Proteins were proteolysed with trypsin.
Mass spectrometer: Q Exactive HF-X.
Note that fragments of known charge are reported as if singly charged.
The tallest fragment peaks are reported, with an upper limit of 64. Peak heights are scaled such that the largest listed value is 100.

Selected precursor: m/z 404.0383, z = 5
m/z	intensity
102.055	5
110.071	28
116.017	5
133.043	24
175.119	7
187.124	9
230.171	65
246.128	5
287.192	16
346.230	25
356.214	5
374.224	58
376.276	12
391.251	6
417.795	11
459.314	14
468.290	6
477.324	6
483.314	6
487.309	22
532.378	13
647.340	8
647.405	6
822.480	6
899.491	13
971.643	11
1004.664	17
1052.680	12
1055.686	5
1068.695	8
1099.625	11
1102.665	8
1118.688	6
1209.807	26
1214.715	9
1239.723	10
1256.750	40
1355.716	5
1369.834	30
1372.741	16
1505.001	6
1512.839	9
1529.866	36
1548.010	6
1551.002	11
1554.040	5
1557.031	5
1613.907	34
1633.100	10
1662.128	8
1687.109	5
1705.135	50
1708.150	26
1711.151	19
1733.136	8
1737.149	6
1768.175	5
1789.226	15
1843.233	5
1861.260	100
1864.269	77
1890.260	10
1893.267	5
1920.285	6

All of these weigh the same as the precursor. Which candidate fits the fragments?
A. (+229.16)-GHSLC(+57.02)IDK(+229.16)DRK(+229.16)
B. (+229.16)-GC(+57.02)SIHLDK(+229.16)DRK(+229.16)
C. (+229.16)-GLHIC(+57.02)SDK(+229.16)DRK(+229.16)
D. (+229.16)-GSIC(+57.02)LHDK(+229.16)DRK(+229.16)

Option D: (+229.16)-GSIC(+57.02)LHDK(+229.16)DRK(+229.16).

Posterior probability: 99%
Interpreted peaks: 110.071 is imm H, 133.043 is imm C(cam), 230.171 is tag ion, 287.192 is b1, 346.230 is a2, 356.214 is b2-H2O, 374.224 is b2, 376.276 is y1, 459.314 is a3, 487.309 is b3, 532.378 is y2, 647.340 is b4, 647.405 is y3, 1004.664 is y4, 1102.665 is y5-NH3, 1239.723 is y6-NH3, 1256.750 is y6, 1369.834 is y7, 1512.839 is y8-NH3, 1529.866 is y8